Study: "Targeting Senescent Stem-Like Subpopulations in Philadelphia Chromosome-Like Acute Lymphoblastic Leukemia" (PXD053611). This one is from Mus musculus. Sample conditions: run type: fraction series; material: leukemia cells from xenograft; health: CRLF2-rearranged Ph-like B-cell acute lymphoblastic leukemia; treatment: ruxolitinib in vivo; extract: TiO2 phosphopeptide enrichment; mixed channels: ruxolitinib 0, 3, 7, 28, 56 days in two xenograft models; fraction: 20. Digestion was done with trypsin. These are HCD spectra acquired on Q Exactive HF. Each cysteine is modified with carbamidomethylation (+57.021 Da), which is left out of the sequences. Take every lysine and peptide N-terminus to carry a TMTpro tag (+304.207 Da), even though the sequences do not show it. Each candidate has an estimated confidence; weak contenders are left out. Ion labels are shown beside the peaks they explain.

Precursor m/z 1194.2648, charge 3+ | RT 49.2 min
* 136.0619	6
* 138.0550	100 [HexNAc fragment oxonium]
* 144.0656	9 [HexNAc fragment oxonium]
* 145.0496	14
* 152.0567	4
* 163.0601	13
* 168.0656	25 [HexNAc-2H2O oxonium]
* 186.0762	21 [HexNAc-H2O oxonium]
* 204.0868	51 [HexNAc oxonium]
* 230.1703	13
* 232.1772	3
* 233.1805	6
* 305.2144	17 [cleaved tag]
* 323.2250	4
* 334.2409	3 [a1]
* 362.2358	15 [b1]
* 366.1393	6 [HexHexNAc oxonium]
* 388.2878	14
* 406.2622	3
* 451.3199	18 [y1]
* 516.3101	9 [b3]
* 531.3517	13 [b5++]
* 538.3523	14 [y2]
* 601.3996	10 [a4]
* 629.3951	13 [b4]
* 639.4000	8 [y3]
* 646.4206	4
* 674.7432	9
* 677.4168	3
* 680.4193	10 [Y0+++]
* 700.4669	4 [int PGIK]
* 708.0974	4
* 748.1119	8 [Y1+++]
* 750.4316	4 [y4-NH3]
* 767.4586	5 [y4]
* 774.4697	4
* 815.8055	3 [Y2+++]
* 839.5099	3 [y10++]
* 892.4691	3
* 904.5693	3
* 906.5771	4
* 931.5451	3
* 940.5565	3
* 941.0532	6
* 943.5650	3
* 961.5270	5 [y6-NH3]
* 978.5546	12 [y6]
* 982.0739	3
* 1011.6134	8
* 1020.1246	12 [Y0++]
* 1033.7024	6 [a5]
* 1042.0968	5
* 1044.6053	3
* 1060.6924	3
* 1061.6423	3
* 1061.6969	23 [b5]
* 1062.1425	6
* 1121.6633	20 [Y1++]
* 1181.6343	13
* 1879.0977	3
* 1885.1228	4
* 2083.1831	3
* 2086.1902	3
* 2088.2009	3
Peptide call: GPGIKPN[Glycan:HexNAc2Hex7]QTSK with an M+1 precursor (90%)
Molecular formula: C130[13C]21H254N20[15N]6O70 | Calculated monoisotopic mass: 3578.7642 Da | Intensity explained: 70% | Bonds covered: 8 of 10 | Source protein: N-acetylglucosamine-6-sulfatase (Gns, Q8BFR4) | Position in protein: 348-358 | Taxon: Mus musculus | Neutral mass: 3579.773 Da (M+1 peak) | Stretches of unproven order: P2-G3, P6-N7